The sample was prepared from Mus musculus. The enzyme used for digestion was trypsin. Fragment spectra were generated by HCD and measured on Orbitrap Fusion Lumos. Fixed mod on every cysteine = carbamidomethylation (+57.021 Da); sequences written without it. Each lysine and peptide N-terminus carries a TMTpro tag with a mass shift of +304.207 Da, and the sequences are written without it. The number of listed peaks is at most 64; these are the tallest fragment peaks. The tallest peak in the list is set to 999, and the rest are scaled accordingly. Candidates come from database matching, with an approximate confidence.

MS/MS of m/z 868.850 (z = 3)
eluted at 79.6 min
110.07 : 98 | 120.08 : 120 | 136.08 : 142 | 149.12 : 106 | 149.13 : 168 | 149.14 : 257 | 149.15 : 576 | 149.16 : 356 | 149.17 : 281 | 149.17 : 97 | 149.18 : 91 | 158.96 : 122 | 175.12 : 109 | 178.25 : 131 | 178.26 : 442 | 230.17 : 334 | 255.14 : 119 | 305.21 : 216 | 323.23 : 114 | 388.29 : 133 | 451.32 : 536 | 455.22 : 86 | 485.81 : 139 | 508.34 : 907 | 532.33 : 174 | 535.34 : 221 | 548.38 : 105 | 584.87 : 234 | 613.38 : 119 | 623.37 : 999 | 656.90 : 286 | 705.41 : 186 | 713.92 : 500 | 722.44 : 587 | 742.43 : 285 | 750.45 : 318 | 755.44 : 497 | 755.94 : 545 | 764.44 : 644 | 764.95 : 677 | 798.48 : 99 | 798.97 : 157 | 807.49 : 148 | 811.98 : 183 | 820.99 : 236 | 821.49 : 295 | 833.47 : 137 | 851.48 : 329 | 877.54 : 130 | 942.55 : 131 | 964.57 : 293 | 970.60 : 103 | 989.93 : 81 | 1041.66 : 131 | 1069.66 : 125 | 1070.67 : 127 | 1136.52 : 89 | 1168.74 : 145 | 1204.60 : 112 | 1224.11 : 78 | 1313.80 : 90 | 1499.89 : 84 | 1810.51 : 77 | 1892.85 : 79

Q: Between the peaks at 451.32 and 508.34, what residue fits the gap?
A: The match is glycine (G): gap 57.02, residue mass 57.02.

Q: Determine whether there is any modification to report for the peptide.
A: Yes. Reportable: deamidation on N17.

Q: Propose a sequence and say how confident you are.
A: {"DRLPLAVVGSNTIIEVN(deam)GK": "99%"}

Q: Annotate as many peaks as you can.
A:
305.21,intact tag
451.32,y1
485.81,b6^2
508.34,y2
535.34,b7^2
584.87,b8^2
613.38,b9^2
623.37,y3
656.90,b10^2
705.41,y4-NH3
713.92,b11^2
722.44,y4
755.44,b12-H2O^2
755.94,b12-NH3^2
764.44,b12^2
764.95,b12^2 isotope
811.98,b13-H2O^2
820.99,b13^2
821.49,b13^2 isotope
833.47,y5-H2O
851.48,y5
877.54,b14^2
964.57,y6
970.60,b6
1069.66,b7
1070.67,b7 isotope
1168.74,b8

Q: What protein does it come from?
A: Septin-7 (Septin7, O55131), residues 241 to 259.

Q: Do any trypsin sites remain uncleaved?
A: Yes; the enzyme missed 1, after R2.

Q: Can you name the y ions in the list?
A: y1, y2, y3, y4, y5 and y6.

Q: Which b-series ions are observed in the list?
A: b6, b7, b8, b9, b10, b11, b12, b13 and b14.